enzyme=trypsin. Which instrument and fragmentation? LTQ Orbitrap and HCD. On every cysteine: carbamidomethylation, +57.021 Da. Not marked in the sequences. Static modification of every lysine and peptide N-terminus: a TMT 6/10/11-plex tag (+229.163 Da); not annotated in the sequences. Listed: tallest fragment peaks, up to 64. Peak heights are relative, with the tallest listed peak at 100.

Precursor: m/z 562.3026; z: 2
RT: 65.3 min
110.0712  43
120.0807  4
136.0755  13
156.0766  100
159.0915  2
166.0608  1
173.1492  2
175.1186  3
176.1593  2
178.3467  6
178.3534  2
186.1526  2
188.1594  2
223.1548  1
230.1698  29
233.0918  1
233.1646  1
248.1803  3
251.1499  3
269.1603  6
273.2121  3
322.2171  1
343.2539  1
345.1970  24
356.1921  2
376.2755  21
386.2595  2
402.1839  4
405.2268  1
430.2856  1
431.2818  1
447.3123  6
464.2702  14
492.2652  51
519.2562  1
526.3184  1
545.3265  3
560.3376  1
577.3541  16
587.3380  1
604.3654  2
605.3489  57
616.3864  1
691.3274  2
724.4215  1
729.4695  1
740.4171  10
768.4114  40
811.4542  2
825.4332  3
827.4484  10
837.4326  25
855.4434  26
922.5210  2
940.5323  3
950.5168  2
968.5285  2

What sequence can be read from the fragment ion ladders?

With a charge of 2+, the precursor at m/z 562.3026 amounts to 1122.591 Da as a neutral molecule.

Series: y; read from: C-terminus; start: water plus a proton (19.018):
y1 156.0766: +137.0588 = H
y2 269.1603: +113.0837 = L/I
y3 356.1921: +87.0318 = S
y4 519.2562: +163.0641 = Y
From the final y ion to the full peptide (MH+): 604.34 = residues left unassigned

b series from the N-terminal end, starting value H+ (1.007):
b1 345.1970: +344.1897 = D with the terminal +229.16
b2 492.2652: +147.0682 = F
b3 605.3489: +113.0837 = L/I
b4 768.4114: +163.0625 = Y
b5 855.4434: +87.0320 = S
b6 968.5285: +113.0851 = L/I
Final b -> MH+ less water: 137.06 = H

Spectrum assigned to DFIYSLH (calc. 1122.591 Da). The mass differences alone cannot distinguish L from I.

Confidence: 99%
Matched peaks: imm. H = 110.07; imm. F = 120.08; imm. Y = 136.08; y1 = 156.08; whole tag = 230.17; y2-H2O = 251.15; y2 = 269.16; b1 = 345.20; y3 = 356.19; a2 = 464.27; b2 = 492.27; y4 = 519.26; a3 = 577.35; b3-H2O = 587.34; b3 = 605.35; a4 = 740.42; b4 = 768.41; a5 = 827.45; b5-H2O = 837.43; b5 = 855.44; a6 = 940.53; b6-H2O = 950.52; b6 = 968.53